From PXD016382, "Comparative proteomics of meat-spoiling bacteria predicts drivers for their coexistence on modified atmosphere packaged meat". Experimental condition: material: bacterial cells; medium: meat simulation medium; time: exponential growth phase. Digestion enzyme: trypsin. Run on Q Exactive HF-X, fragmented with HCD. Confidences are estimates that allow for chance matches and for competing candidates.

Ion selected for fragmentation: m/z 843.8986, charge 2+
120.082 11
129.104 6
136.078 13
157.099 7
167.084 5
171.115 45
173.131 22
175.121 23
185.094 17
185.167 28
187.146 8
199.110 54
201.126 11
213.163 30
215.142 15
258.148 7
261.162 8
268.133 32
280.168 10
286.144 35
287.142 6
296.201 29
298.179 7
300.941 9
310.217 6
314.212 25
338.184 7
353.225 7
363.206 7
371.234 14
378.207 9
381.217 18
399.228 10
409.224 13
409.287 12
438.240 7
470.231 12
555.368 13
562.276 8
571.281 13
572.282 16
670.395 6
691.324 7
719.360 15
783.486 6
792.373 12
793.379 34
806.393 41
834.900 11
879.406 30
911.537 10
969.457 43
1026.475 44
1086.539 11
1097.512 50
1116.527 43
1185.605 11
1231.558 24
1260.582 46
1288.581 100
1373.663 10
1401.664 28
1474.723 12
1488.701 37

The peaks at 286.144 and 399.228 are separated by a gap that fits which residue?
Delta = 113.084; match: leucine or isoleucine (L/I) (residue mass 113.084).

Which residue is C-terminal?
That is arginine (R).

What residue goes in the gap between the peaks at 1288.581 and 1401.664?
Gap of 113.083 observed, consistent with residue mass 113.084 for leucine or isoleucine (L/I).

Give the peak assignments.
120.082 → imm(F)
136.078 → imm(Y)
157.099 → int PS-CO
167.084 → int PS-H2O
171.115 → a2
173.131 → int SL-CO
175.121 → y1
185.094 → int PS
199.110 → b2
201.126 → int SL
258.148 → a3
268.133 → b3-H2O
280.168 → int PSL-H2O
286.144 → b3
298.179 → int PSL
338.184 → y2
371.234 → a4
381.217 → b4-H2O
399.228 → b4
409.224 → y3
438.240 → b5-H2O
470.231 → int PSLGD
571.281 → b6
719.360 → y5
793.379 → y13^2
806.393 → y6
834.900 → precursor-H2O^2
969.457 → y7
1097.512 → b10-H2O
1116.527 → y8
1231.558 → y9
1260.582 → b11-H2O
1288.581 → y10
1401.664 → y11
1488.701 → y12

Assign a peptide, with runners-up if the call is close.
TPSLGDFYSFYAYR, probability 0.90

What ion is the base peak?
At m/z 1288.581 the ion is y10, which denotes the last 10 residues (GDFYSFYAYR), charge 1+.

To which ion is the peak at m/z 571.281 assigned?
The ion observed at m/z 571.281 is b6. It represents the first 6 residues (TPSLGD), charge 1+.

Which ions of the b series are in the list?
b2, b3, b4 and b6.

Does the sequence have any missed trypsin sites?
No, none.